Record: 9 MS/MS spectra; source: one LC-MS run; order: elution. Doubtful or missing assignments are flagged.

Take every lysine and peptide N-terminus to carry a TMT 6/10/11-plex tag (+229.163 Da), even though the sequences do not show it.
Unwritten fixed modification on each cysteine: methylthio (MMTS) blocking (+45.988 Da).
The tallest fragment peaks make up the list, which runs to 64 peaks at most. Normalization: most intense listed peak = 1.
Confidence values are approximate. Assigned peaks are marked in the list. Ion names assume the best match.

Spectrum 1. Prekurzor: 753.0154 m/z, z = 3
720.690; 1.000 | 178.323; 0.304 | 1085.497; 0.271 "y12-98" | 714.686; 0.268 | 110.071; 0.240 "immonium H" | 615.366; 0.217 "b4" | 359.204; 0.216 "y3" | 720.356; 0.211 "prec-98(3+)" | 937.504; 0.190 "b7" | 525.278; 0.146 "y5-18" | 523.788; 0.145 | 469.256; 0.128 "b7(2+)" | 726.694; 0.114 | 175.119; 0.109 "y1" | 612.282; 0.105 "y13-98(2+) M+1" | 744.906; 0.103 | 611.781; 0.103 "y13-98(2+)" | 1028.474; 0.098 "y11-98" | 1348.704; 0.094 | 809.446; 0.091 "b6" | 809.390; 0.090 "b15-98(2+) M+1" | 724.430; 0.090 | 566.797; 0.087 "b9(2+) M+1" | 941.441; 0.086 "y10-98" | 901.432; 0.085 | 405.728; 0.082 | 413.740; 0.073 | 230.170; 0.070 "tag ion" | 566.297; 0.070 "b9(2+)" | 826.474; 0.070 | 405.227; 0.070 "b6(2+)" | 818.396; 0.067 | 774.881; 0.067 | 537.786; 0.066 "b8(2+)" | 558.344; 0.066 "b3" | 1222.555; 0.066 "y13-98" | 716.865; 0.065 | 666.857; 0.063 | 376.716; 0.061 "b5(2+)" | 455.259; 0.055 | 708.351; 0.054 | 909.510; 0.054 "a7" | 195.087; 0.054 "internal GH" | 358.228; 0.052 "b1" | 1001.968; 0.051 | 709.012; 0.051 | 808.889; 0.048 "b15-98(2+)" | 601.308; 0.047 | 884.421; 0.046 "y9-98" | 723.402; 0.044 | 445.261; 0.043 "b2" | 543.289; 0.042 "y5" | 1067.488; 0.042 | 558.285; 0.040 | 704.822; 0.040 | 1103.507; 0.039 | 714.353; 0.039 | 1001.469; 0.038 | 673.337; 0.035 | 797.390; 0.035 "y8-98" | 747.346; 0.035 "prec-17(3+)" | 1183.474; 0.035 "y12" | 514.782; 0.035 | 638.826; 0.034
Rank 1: QSLGHGQHGSGSGQS[+79.9663]PSPSR
Confidence: probable, 95%
PTMs: phosphorylation on S15 | Chemical formula: C85[13C]4H143N31[15N]O35P | Taxon: Homo sapiens | Residues whose order the peaks leave open: S10-S15, P16-S17, P18-S19

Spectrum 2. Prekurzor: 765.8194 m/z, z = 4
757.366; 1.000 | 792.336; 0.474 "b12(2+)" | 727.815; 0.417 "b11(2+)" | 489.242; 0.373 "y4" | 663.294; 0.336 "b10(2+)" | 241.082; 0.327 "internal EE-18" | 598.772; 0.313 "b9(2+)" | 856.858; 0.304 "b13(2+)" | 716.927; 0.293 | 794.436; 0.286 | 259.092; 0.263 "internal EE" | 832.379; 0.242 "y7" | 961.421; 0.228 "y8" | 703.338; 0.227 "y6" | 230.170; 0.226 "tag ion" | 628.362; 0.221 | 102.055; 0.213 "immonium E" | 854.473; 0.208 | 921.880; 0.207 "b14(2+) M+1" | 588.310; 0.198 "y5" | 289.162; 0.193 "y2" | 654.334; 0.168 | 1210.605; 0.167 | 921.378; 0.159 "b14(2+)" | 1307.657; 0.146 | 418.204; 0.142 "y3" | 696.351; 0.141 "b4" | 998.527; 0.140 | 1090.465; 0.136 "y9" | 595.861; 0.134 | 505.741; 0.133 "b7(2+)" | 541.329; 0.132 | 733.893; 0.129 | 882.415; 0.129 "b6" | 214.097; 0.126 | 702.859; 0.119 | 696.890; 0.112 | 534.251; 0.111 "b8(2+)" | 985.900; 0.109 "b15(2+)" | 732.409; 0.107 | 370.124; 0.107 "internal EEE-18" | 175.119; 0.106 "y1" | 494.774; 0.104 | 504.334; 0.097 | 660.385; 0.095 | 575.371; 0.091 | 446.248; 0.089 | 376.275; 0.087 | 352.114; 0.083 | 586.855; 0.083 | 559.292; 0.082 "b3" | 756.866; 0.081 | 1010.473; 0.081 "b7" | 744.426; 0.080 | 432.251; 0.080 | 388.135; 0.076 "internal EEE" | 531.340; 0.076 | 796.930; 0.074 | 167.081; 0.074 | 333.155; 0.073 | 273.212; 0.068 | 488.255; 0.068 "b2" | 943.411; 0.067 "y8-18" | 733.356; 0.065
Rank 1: EEAHGEQGEEEEEEEEEEDVAENR
Confidence: confident, 99%
PTMs: only the fixed ones | Chemical formula: C118[13C]4H183N32[15N]O59 | Taxon: Mus musculus | Residues whose order the peaks leave open: E1-E2, G5-E6

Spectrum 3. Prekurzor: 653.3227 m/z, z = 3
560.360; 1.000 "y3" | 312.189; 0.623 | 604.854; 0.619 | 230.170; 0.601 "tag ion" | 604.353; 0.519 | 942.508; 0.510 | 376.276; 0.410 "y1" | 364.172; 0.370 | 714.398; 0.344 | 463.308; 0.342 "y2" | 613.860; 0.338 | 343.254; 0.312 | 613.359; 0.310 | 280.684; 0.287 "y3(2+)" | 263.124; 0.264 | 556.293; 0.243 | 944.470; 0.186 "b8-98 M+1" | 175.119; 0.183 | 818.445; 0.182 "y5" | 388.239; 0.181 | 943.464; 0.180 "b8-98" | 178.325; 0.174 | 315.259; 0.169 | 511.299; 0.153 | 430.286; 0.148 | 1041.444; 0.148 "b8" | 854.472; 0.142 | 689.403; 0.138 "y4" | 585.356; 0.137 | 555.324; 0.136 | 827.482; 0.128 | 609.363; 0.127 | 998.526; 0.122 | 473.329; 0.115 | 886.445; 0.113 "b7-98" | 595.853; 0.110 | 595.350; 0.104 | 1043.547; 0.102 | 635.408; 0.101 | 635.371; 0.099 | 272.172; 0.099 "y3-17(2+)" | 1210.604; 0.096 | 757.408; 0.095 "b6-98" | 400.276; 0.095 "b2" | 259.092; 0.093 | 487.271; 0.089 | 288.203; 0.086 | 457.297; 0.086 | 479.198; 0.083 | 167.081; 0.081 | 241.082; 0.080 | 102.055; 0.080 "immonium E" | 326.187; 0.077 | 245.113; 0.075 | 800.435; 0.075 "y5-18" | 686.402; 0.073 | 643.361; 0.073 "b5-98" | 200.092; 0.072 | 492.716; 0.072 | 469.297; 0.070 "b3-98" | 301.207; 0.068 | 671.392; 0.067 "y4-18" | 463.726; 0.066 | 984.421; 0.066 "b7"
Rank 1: GIS[+79.9663]SSNEGVEEPSK
Confidence: possible, 55%
Alternative assignments: GISS[+79.9663]SNEGVEEPSK (unlikely, 25%); GISSS[+79.9663]NEGVEEPSK (unlikely, 15%)
Taxon: Mus musculus

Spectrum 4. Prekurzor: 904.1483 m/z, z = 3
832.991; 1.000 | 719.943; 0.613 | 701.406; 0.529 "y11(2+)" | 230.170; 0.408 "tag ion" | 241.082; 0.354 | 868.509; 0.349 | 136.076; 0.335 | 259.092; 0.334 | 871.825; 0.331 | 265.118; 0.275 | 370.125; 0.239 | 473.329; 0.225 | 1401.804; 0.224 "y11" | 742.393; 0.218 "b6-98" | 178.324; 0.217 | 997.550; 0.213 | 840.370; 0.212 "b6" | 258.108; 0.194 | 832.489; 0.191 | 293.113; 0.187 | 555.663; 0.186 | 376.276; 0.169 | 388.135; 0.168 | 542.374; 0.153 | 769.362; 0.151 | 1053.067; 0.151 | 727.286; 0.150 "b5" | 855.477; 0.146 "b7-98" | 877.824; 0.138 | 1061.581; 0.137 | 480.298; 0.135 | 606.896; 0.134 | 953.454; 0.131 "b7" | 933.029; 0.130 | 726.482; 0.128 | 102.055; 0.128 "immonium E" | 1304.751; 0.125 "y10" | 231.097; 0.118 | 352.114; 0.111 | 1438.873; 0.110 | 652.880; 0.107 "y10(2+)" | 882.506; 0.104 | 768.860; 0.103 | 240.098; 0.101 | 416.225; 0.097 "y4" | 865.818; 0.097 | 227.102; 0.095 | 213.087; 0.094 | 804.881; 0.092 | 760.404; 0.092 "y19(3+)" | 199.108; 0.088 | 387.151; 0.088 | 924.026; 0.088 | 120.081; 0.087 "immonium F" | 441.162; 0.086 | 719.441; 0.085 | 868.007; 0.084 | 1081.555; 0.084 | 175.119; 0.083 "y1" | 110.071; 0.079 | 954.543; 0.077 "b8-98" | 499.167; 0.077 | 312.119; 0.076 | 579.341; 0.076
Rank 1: DSS[+79.9663]GALIVQEPPSFVTKPGSR
Confidence: possible, 50%
Alternative assignments: DS[+79.9663]SGALIVQEPPSFVTKPGSR (possible, 40%)
Taxon: Mus musculus

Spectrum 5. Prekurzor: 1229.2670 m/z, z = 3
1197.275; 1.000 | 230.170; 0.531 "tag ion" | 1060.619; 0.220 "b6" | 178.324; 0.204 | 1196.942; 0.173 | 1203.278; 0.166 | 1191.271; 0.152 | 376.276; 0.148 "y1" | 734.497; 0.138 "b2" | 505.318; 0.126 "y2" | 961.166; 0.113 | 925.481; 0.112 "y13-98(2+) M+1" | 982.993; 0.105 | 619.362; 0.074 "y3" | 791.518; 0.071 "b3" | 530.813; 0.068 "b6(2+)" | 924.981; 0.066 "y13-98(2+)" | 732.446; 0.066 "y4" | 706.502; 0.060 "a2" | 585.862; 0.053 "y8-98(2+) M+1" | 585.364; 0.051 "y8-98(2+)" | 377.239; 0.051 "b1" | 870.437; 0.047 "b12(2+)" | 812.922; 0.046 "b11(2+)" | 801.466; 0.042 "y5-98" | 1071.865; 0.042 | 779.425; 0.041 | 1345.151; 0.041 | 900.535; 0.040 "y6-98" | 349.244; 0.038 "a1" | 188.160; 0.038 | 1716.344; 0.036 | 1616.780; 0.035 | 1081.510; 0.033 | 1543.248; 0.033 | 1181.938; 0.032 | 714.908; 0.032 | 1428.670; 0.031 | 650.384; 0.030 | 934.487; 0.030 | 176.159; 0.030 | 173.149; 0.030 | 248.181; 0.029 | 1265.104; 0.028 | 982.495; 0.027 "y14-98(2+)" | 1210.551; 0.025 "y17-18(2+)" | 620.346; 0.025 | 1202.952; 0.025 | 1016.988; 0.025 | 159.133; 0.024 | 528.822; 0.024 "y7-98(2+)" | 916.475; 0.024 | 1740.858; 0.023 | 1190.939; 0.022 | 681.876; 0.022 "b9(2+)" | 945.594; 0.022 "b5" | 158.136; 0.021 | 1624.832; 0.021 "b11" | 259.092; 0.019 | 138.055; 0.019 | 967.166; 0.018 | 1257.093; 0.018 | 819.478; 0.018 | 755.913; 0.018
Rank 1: FKGPGDTSNFDDYEEEEIRVS[+79.9663]INEK
Confidence: confident, 99%
PTMs: phosphorylation on S21 | Chemical formula: C150[13C]12H249N35[15N]3O57P | Taxon: Mus musculus | Residues whose order the peaks leave open: P4-G5, T7-N9, F10-D11, Y13-S21

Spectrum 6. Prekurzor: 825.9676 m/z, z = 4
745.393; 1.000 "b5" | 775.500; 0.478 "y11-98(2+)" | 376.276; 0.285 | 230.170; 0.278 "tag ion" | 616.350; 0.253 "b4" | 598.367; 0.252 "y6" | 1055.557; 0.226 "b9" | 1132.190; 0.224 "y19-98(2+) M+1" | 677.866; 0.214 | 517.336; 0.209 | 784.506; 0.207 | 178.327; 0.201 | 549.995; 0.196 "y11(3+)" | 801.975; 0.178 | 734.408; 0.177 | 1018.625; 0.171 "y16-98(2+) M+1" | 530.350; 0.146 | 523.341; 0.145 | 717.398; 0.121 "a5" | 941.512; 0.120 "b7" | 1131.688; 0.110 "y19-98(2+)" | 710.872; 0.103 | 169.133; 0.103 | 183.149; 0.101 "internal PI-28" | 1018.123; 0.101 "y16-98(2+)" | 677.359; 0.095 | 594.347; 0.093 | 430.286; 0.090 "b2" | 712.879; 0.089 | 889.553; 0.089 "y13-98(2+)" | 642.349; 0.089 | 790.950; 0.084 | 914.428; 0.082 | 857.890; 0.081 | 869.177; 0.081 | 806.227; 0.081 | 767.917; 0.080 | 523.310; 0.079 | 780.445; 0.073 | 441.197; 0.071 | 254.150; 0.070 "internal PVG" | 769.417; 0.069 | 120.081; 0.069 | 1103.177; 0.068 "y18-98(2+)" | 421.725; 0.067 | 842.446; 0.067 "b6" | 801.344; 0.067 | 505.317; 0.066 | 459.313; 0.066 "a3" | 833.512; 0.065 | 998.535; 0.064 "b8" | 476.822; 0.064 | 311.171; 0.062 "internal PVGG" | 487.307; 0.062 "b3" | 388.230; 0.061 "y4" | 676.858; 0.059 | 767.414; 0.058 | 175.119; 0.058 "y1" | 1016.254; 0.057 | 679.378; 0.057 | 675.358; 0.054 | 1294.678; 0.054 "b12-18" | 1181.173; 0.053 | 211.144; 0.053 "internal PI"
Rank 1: SLGEEPVGGLGSLLDPAKKS[+79.9663]PIAAAR
Confidence: probable, 95%
PTMs: phosphorylation on S20 | Chemical formula: C135[13C]12H250N34[15N]3O45P | Taxon: Mus musculus | Residues whose order the peaks leave open: S1-L2, L10-D15, P16-S20, P21-I22

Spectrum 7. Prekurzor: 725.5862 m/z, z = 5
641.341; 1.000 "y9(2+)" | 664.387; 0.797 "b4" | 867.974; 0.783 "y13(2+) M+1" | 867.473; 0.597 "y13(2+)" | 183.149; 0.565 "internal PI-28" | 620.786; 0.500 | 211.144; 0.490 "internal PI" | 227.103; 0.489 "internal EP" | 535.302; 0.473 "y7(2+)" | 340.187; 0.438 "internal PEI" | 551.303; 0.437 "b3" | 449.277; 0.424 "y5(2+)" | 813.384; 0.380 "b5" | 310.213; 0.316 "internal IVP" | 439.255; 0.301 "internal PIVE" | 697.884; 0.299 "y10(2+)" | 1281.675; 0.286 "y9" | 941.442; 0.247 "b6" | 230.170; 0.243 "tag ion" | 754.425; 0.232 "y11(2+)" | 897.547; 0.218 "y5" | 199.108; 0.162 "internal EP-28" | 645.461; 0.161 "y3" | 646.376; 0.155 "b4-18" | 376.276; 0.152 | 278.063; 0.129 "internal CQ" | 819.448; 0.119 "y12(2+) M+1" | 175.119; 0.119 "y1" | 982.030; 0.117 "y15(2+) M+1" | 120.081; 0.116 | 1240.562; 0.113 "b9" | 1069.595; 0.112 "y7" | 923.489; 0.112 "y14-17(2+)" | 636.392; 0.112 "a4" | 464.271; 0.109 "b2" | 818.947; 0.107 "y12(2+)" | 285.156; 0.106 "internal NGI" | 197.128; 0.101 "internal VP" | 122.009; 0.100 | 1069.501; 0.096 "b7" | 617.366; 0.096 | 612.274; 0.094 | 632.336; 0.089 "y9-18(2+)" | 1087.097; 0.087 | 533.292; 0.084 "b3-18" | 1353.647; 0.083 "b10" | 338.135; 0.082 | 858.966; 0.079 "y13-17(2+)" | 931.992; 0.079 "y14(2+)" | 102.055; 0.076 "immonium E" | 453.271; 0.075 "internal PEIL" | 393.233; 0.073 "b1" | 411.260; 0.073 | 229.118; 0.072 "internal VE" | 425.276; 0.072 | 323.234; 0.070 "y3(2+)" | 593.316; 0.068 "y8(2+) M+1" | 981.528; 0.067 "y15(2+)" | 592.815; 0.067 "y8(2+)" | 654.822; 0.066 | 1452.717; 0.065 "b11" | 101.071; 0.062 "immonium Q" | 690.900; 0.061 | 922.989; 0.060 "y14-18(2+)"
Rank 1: YASICQQNGIVPIVEPEILPDGDHDLKR
Confidence: confident, 99%
PTMs: only the fixed ones | Chemical formula: C154[13C]8H261N39[15N]2O48S2 | Residues whose order the peaks leave open: N8-G9, P12-I13, G22-D23, H24-D25, L26-K27

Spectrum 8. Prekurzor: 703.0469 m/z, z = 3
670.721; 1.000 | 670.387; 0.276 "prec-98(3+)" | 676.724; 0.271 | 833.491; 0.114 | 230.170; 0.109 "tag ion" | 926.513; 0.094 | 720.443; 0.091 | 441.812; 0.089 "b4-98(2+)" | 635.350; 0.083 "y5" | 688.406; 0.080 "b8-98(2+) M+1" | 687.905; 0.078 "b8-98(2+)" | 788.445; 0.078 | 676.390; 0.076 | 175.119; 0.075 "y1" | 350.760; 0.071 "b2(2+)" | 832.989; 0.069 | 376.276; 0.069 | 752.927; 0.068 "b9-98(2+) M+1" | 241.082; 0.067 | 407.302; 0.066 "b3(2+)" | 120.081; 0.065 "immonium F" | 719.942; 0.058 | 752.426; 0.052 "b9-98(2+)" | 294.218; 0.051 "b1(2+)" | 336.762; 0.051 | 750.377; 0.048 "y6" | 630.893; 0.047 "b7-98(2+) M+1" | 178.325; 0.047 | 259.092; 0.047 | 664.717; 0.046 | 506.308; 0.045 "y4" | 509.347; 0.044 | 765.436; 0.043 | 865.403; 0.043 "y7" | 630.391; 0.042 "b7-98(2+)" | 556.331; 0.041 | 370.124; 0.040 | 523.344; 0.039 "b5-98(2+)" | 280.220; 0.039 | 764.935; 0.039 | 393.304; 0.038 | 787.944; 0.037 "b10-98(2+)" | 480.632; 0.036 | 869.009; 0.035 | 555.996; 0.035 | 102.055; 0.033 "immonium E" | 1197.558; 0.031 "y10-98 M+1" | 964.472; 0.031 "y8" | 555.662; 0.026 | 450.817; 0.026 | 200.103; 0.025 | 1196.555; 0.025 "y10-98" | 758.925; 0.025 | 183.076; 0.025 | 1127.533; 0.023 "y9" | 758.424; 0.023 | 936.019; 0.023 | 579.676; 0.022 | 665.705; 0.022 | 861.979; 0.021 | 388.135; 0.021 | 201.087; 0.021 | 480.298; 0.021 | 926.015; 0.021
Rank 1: KLLS[+79.9663]YVDDEAFIR
Confidence: confident, 99%
PTMs: phosphorylation on S4 | Chemical formula: C88[13C]8H154N19[15N]2O29P | Residues whose order the peaks leave open: A10-I12

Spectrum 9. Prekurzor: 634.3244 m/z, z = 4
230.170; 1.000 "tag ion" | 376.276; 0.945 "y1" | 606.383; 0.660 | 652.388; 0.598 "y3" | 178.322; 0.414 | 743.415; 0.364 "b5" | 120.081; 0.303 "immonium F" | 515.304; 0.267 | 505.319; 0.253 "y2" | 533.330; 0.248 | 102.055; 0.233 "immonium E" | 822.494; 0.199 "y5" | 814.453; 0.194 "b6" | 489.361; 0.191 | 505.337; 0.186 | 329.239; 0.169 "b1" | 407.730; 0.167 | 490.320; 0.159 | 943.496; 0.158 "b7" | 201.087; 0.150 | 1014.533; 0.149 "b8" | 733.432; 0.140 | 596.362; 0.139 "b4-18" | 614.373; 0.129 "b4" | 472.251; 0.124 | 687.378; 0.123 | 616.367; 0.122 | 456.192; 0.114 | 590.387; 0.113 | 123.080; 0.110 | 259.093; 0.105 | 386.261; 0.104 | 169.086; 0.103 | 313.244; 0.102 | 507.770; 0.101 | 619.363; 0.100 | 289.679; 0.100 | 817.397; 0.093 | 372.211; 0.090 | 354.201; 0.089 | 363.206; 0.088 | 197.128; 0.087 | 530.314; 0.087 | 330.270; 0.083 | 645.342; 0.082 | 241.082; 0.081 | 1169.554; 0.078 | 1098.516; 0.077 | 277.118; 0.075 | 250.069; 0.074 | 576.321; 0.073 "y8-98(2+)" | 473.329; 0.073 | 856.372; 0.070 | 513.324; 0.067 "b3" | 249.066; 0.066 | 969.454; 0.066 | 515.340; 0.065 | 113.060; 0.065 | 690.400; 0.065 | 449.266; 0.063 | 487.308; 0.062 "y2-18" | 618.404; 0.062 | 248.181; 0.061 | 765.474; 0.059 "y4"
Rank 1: VPSTEAEALASS[+79.9663]LM[+15.9949]GLFEK
Confidence: possible, 60%
Alternative assignments: VPSTEAEALAS[+79.9663]SLM[+15.9949]GLFEK (unlikely, 30%)
Taxon: Mus musculus

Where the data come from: organism=Mus musculus. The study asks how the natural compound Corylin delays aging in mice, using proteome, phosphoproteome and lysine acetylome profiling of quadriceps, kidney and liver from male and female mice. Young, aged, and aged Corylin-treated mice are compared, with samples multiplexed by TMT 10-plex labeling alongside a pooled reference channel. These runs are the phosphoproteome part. The sample: strain: C57BL/6J; material: quadriceps muscle; extract: TiO2 phosphopeptide enrichment (acetyl-lysine flow-through); sex: male; mixed groups: young, aged, aged + Corylin, pooled reference. Proteins were proteolysed with trypsin. The spectra were recorded on Orbitrap Fusion Lumos.